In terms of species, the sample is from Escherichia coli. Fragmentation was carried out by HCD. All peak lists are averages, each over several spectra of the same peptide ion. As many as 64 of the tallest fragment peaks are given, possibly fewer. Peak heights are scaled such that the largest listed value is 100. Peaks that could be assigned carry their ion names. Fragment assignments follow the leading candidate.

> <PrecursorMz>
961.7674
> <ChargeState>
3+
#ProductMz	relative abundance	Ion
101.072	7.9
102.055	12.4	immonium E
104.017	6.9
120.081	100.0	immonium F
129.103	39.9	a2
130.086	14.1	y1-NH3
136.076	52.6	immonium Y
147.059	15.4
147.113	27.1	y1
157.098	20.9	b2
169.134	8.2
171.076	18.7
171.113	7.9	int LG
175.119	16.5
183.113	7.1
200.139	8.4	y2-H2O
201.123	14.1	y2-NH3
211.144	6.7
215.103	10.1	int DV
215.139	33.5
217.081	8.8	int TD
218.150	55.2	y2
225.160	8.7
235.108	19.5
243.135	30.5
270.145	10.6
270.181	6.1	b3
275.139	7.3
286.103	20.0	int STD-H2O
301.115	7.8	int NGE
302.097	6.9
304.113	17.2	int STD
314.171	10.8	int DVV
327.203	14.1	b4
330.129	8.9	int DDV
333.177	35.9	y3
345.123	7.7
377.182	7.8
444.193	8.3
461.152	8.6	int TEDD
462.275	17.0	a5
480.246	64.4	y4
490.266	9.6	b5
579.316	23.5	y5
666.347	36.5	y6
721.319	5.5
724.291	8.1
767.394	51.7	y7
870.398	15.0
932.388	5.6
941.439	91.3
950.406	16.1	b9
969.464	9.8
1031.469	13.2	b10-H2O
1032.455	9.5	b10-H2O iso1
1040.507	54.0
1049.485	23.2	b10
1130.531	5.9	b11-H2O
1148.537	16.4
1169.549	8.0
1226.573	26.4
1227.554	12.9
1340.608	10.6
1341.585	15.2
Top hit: GVLGYTEDDVVSTDFNGEVC[+15.9949]TSVFDAK
Probability: 99%
Calculated mass: 2882.2804 Da
Explained intensity: 60%
Protein's organism: Escherichia coli
Order not fixed by the main ion series: G1-V2, T6-D9, V11-C20